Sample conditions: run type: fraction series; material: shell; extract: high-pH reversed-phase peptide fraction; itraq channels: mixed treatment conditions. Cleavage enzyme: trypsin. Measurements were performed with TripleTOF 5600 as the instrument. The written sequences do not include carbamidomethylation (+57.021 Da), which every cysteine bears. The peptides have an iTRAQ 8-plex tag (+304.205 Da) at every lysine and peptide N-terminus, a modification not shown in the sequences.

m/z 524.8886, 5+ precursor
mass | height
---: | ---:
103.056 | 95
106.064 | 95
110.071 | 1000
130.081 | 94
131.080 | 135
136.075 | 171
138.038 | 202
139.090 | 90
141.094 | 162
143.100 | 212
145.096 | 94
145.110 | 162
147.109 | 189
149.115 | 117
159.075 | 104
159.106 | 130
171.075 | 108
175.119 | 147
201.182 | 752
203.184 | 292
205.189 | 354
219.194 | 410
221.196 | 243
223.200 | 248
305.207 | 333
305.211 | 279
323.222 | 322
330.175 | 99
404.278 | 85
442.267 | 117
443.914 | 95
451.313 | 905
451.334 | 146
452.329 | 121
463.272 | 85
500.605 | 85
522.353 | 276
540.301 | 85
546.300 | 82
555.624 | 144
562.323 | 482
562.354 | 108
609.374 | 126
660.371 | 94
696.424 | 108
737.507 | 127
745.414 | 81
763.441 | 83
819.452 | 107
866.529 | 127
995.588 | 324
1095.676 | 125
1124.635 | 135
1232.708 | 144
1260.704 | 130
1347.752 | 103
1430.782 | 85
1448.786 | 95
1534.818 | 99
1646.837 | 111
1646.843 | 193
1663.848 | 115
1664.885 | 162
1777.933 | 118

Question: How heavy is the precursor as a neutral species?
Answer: The neutral mass is 2619.407 Da, from (m/z − 1.00728) × 5.

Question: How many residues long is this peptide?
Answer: A total of 15 residues.

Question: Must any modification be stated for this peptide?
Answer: No.

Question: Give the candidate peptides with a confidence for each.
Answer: KEEQHSTSELFSSAK
How sure: firm, 99%
Not ruled out: n/a

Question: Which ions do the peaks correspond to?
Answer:
451.313	y1
522.353	y2
609.374	y3
696.424	y4
737.507	b1
995.588	b3
562.323	b4²⁺
1260.704	b5
1347.752	b6
1448.786	b7
1664.885	b9
555.624	b9³⁺
1777.933	b10
1430.782	b7-H2O
1646.843	b9-H2O
1232.708	a5
110.071	H immonium
305.211	whole tag